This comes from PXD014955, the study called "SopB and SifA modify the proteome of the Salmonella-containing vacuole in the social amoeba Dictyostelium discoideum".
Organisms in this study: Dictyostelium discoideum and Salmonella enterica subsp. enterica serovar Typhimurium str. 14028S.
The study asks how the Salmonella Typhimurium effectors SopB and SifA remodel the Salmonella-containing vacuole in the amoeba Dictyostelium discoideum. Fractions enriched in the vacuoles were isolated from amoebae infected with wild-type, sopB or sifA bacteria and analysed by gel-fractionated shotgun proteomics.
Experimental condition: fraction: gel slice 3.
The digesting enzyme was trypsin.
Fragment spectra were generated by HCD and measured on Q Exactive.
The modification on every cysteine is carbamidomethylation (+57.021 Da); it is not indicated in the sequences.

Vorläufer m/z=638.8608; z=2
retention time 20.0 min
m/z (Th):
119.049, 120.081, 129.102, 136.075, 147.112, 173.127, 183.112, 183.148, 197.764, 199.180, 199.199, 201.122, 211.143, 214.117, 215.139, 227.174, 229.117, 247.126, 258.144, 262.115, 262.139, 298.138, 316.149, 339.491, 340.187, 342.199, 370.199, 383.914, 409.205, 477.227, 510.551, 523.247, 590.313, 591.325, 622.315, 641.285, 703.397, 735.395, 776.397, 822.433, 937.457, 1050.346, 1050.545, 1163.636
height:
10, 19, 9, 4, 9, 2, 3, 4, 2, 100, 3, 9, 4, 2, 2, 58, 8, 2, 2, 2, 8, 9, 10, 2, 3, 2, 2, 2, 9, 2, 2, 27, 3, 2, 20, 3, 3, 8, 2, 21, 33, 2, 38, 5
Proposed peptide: LLIDSLVNFDK, probability 99%
Share of listed intensity explained: 87%
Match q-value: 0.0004
Observed mass: 1275.707 Da
Order not shown by the fragments: none
Annotation:
147.112 y1
262.139 y2
409.205 y3
523.247 y4
622.315 y5
735.395 y6
822.433 y7
937.457 y8
1050.545 y9
1163.636 y10
227.174 b2
129.102 y1-H2O
199.180 a2
173.127 int SL-CO
183.112 int SL-H2O
201.122 int SL
214.117 int VN
229.117 int ID
262.115 int NF
298.138 int IDS-H2O
316.149 int IDS
342.199 int LID
120.081 immonium F